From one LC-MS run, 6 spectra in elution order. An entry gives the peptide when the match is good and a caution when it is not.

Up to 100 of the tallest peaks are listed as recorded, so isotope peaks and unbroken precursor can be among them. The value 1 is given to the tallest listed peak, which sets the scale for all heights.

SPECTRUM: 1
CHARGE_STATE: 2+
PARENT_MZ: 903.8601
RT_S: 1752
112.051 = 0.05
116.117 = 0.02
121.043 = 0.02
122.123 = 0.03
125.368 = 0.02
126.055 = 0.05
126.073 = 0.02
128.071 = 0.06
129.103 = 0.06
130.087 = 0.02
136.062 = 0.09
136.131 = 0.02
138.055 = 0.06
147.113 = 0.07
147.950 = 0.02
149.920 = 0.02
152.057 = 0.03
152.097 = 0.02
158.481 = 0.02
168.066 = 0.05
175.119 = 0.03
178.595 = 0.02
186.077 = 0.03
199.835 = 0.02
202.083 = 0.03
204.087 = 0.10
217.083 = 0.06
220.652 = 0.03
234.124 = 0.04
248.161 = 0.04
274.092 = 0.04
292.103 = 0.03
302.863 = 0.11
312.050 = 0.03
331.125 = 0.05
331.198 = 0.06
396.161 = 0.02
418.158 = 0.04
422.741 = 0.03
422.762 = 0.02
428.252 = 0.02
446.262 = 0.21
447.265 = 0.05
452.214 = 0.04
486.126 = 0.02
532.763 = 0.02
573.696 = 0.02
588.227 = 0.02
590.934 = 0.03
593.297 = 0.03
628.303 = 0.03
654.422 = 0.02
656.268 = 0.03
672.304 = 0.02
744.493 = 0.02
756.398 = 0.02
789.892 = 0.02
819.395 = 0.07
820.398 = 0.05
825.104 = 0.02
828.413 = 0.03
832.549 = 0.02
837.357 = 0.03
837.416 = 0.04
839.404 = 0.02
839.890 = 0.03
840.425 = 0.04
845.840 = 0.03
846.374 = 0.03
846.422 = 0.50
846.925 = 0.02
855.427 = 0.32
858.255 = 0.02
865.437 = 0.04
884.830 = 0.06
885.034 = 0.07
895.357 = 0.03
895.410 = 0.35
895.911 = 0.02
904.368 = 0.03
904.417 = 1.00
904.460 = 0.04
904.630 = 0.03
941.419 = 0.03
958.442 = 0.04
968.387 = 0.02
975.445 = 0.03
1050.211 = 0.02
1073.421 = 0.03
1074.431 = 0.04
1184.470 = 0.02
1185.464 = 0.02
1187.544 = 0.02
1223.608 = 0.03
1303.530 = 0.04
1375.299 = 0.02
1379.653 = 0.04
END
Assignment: SENSSTQSS(+79.97)PEM(+15.99)PTTK
Estimated probability: 75%
Alternative assignments: SENSSTQS(+79.97)SPEM(+15.99)PTTK (20%)
Peak assignments for the leading candidate:
ion	m/z
y1-H2O+	129.103
y1-NH3+	130.087
y1+	147.113
b2+	217.083
y2+	248.161
b3+	331.125
y3-H2O+	331.198
b4+	418.158
y4-H2O+	428.252
y4+	446.262
y4+ iso1	447.265
b6-H2O+	588.227
y5+	593.297
y7+	819.395
y7+ iso1	820.398
y8-H2O+	968.387
y9-H3PO4+	975.445
y9+	1073.421

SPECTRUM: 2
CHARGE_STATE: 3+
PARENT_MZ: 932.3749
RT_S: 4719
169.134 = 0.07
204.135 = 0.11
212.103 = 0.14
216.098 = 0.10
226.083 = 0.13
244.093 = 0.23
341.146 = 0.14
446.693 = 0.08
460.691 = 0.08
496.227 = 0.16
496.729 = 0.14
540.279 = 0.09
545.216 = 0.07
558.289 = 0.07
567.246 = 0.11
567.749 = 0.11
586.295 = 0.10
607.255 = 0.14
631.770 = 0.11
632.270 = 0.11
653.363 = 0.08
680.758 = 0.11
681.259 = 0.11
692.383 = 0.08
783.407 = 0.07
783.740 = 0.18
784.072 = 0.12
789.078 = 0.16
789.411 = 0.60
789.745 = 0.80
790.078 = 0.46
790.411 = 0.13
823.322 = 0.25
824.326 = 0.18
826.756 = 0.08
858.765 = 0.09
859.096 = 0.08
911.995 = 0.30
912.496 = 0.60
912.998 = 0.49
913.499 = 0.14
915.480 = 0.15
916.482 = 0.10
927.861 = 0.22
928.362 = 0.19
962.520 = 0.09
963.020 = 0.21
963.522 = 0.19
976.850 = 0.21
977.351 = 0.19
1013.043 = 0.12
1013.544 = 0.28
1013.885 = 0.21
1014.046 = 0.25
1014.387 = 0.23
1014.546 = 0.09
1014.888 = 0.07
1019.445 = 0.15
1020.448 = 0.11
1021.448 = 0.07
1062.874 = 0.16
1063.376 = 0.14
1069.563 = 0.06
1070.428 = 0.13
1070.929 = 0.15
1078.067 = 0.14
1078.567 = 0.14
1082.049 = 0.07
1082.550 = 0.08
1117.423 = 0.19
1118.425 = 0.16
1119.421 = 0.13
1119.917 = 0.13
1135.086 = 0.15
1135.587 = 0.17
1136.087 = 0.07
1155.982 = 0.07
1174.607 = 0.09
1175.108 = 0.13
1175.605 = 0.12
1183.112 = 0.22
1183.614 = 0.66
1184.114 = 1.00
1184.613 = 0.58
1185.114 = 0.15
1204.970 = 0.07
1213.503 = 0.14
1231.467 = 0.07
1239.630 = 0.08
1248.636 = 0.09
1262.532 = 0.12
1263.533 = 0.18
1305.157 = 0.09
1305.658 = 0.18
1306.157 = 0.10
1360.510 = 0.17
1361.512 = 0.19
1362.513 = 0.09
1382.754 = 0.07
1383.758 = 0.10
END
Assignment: ATGSAGLLGDPEC(+57.02)EGS(+79.97)PPEHS(+79.97)PEQGR
Estimated probability: 90%
Explained intensity: 13%; Residues the ladder does not order: A1-L7, G9-D10, P11-S16, P17-S21, P22-R26
Peak assignments:
ion	m/z
b3-H2O+	212.103
b7-H2O+	540.279
b7+	558.289
y5+	586.295
y10++	607.255
b8-H2O+	653.363
y16-H3PO4++	927.861
y16-H3PO4++ iso1	928.362
y16++	976.850
y16++ iso1	977.351
y18++	1062.874
y18++ iso1	1063.376
y19-H3PO4++	1070.428
y19-H3PO4++ iso1	1070.929
y10+	1213.503
y22-NH3++	1231.467

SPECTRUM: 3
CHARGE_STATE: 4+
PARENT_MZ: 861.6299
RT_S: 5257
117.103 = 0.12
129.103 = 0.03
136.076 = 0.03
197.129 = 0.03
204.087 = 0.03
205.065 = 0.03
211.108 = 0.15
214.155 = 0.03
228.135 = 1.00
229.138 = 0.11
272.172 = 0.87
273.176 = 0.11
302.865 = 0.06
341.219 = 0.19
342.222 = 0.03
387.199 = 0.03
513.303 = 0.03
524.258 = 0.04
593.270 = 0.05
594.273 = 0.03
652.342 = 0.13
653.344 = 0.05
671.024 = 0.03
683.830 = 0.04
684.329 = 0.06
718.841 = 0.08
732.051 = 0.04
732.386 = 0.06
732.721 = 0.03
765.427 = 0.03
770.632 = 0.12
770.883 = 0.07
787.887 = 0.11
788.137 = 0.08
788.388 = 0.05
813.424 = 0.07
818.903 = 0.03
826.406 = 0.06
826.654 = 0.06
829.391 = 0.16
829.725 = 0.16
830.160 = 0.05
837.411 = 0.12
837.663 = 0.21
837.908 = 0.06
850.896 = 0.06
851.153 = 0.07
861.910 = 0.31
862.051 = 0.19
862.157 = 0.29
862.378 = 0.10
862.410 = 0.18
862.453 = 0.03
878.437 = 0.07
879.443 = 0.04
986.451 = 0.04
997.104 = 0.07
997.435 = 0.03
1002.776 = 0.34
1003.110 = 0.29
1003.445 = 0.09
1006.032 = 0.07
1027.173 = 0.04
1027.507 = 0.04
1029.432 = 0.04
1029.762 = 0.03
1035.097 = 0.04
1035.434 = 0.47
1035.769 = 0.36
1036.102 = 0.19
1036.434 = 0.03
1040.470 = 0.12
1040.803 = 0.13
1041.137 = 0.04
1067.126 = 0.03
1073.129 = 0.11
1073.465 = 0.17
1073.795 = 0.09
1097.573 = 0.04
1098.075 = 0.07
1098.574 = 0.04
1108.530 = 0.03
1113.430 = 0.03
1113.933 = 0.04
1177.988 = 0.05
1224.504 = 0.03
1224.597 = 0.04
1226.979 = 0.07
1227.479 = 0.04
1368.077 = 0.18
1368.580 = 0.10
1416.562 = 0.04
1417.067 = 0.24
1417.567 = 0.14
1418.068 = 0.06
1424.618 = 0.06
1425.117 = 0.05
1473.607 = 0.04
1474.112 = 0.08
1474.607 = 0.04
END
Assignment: VQIPVSRPDPEPVS(+79.97)DNEEDSYDEEIHDPR
Estimated probability: 40%
Alternative assignments: VQIPVSRPDPEPVSDNEEDS(+79.97)YDEEIHDPR (30%); VQIPVSRPDPEPVSDNEEDSY(+79.97)DEEIHDPR (15%)
Peak assignments for the leading candidate:
ion	m/z
imm Y	136.076
b2-NH3+	211.108
b2+	228.135
b2+ iso1	229.138
y2+	272.172
y2+ iso1	273.176
b3+	341.219
b3+ iso1	342.222
y3+	387.199
y4+	524.258
internal PVSRPD	652.342
internal PVSRPD iso1	653.344
y26+++	1035.097
y18++	1113.430
y18++ iso1	1113.933

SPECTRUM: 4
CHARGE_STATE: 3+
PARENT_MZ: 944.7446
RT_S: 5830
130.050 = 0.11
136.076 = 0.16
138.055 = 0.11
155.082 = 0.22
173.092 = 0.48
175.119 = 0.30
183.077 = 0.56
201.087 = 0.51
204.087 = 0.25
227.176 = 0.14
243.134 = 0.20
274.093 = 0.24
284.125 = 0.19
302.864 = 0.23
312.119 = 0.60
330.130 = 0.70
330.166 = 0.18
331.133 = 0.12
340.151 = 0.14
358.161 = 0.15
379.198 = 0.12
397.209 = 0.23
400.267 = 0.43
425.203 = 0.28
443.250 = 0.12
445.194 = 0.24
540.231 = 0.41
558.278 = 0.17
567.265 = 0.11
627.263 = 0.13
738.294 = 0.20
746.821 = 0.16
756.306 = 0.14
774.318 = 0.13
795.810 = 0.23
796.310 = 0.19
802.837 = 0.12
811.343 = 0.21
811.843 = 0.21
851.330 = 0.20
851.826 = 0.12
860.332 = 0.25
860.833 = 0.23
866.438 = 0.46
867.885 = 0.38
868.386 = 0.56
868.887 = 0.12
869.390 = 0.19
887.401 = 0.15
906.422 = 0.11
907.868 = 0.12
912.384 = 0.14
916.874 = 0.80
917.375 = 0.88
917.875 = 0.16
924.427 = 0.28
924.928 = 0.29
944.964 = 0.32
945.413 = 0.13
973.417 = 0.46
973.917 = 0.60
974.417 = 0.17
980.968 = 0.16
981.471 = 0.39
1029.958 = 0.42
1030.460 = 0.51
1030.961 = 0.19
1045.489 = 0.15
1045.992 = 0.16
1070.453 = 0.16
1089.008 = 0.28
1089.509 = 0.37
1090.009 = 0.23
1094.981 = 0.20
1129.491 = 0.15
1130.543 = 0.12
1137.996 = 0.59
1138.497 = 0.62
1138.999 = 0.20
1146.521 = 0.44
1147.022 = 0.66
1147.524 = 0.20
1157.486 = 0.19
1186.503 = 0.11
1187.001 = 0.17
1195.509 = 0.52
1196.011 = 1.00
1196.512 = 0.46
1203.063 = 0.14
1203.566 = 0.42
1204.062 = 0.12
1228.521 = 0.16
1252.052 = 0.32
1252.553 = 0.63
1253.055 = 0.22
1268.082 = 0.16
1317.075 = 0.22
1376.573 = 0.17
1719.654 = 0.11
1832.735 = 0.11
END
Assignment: EAELDSELIIESC(+57.02)DASSASEES(+79.97)PKR
Estimated probability: 98%
Explained intensity: 82%; Residues the ladder does not order: E1-A2, S6-E7, S12-D14, S17-A18, S19-E21, P23-K24
Peak assignments:
ion	m/z
a2+	173.092
y1+	175.119
b2-H2O+	183.077
b2+	201.087
internal LI	227.176
internal EL	243.134
b3-H2O+	312.119
b3+	330.130
internal SEL	330.166
b3+ iso1	331.133
internal ELD-H2O	340.151
internal ELD	358.161
y3+	400.267
b4-H2O+	425.203
internal SELI	443.250
internal ELDS	445.194
b5-H2O+	540.231
y4+	567.265
b6-H2O+	627.263
y14-H3PO4++	746.821
b7-H2O+	756.306
b7+	774.318
y14++	795.810
y14++ iso1	796.310
y15-H3PO4++	811.343
y15-H3PO4++ iso1	811.843
y15-H2O++	851.330
y15-H2O++ iso1	851.826
y15++	860.332
y15++ iso1	860.833
y16-H3PO4++	867.885
y16-H3PO4++ iso1	868.386
y16-H3PO4++ iso2	868.887
y16-H3PO4++ iso3	869.390
b8+	887.401
y16-H2O++	907.868
y7+	912.384
y16++	916.874
y16++ iso1	917.375
y16++ iso2	917.875
y17-H3PO4++	924.427
y17-H3PO4++ iso1	924.928
y17++	973.417
y17++ iso1	973.917
y17++ iso2	974.417
y18-H3PO4++	980.968
y18++	1029.958
y18++ iso1	1030.460
y18++ iso2	1030.961
y19-H3PO4++	1045.489
y19-H3PO4++ iso1	1045.992
y9+	1070.453
y20-H3PO4++	1089.008
y20-H3PO4++ iso1	1089.509
y20-H3PO4++ iso2	1090.009
y20-NH3++	1129.491
y11-H3PO4+	1130.543
y20++	1137.996
y20++ iso1	1138.497
y20++ iso2	1138.999
y21-H3PO4++	1146.521
y21-H3PO4++ iso1	1147.022
y21-H3PO4++ iso2	1147.524
y10+	1157.486
y21-H2O++	1186.503
y21-H2O++ iso1	1187.001
y21++	1195.509
y21++ iso1	1196.011
y21++ iso2	1196.512
y22-H3PO4++	1203.063
y11+	1228.521
y22++	1252.052
y22++ iso1	1252.553
y22++ iso2	1253.055
y15+	1719.654
y16+	1832.735

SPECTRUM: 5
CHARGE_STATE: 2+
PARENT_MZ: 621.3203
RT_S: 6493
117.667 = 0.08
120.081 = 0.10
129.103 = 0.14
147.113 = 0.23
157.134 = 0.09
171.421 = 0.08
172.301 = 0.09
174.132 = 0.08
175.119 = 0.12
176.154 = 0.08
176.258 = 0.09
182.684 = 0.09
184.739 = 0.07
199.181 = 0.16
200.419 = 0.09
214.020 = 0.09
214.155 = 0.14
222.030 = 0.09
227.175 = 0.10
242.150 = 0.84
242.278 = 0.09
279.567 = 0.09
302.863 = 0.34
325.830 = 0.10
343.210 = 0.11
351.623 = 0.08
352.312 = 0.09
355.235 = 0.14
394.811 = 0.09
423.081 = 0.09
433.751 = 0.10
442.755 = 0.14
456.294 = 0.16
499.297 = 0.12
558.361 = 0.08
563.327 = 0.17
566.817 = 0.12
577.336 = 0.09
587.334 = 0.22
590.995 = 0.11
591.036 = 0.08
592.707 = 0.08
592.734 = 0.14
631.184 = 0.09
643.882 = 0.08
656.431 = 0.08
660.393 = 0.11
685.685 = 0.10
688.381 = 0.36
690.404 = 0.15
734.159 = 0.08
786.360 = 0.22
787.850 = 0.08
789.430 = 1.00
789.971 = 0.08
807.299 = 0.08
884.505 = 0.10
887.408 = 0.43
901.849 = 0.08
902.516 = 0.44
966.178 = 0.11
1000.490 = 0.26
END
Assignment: GAILTTMLVS(+79.97)R
Estimated probability: 99%
Explained intensity: 45%; Residues the ladder does not order: G1-I3, T6-S10
Peak assignments:
ion	m/z
y1+	175.119
internal IL-CO	199.181
a3+	214.155
internal IL	227.175
b3+	242.150
y3-H3PO4+	343.210
b4+	355.235
y4-H3PO4+	456.294
y5-H3PO4+	587.334
y6+	786.360
y7-H3PO4+	789.430
y7+	887.408
y8-H3PO4+	902.516
y8+	1000.490

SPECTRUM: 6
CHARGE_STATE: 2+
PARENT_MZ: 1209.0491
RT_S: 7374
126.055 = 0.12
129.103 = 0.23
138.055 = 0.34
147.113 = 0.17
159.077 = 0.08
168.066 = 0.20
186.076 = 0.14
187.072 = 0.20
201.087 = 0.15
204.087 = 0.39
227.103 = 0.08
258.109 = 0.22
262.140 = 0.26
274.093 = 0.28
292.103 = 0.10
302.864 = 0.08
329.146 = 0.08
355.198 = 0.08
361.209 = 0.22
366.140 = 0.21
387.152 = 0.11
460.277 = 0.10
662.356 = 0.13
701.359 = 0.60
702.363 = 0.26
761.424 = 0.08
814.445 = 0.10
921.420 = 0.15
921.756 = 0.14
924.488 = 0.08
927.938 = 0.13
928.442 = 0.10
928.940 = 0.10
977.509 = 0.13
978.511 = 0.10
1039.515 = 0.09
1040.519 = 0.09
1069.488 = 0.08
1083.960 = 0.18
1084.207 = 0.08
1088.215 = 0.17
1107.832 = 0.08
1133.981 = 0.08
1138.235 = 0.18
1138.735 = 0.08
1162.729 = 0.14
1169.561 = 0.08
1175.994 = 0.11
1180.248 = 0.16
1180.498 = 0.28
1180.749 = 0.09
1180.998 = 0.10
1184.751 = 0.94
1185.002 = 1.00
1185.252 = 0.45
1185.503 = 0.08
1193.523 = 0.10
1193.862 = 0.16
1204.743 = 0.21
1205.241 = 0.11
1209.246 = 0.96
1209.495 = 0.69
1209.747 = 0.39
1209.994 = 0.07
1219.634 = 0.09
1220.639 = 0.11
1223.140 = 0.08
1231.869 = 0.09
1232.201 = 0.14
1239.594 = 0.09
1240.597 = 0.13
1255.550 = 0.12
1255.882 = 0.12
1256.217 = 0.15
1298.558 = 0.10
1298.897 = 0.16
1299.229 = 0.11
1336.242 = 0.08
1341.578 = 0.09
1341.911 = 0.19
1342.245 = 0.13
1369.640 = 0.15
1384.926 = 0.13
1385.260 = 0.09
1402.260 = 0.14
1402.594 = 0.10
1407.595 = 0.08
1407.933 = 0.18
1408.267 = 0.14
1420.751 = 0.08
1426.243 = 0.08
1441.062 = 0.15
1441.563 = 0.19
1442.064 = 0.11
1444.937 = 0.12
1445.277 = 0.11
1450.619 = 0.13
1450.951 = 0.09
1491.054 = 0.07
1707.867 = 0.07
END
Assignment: QNSATESAES(+79.97)IEIYIPEAQTR
Estimated probability: 15%
Alternative assignments: QNS(+79.97)ATESAESIEIYIPEAQTR (15%); QNSAT(+79.97)ESAESIEIYIPEAQTR (15%); QNSATES(+79.97)AESIEIYIPEAQTR (10%)
Peak assignments for the leading candidate:
ion	m/z
y6+	701.359
y6+ iso1	702.363
y7+	814.445
y8+	977.509
y8+ iso1	978.511
y10+	1219.634
y10+ iso1	1220.639

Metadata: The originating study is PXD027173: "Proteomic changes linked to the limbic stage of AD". The sample was taken from Homo sapiens. Sample details: material: brain tissue, entorhinal cortex; clinical group: Alzheimer's disease (Braak stage III-IV); extract: Fe(III)-IMAC phosphopeptide enrichment. Digestion was done with trypsin. The peptide ions were fragmented by HCD; the mass spectrometer was Q Exactive HF.